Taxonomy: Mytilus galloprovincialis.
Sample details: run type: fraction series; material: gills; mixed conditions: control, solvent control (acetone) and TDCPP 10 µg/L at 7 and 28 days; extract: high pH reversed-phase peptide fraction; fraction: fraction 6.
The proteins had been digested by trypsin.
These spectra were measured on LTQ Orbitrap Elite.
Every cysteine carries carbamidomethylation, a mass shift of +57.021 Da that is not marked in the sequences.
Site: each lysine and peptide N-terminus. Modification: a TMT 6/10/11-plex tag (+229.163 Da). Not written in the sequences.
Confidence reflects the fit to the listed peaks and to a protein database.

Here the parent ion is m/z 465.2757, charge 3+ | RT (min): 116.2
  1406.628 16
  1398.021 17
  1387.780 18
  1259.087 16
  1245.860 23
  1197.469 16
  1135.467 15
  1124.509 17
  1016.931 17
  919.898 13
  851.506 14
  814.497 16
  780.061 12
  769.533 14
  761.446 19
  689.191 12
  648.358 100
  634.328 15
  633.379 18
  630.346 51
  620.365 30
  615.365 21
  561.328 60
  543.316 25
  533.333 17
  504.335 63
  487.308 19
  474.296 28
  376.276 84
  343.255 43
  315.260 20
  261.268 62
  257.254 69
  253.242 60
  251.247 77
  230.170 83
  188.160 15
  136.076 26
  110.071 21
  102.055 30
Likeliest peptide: IMSSLEQK [99%]
Modifications: only the fixed ones; Formula: C55[13C]8H110N12[15N]2O18S; Theoretical neutral mass: 1392.8052 Da; Mass error: +0.0 ppm; Intensity explained: 55%; Protein: 14-3-3 protein epsilon (MGAL_10B038779, A0A8B6GKK5); Precursor neutral mass: 1392.805 Da; Order not shown by the fragments: none
Peaks accounted for: 102.06 is immonium E, 230.17 is intact tag, 315.26 is a1, 343.26 is b1, 376.28 is y1, 474.30 is b2, 487.31 is y2-NH3, 504.34 is y2, 533.33 is a3, 543.32 is b3-H2O, 561.33 is b3, 615.37 is y3-H2O, 620.37 is a4, 630.35 is b4-H2O, 633.38 is y3, 648.36 is b4, 761.45 is b5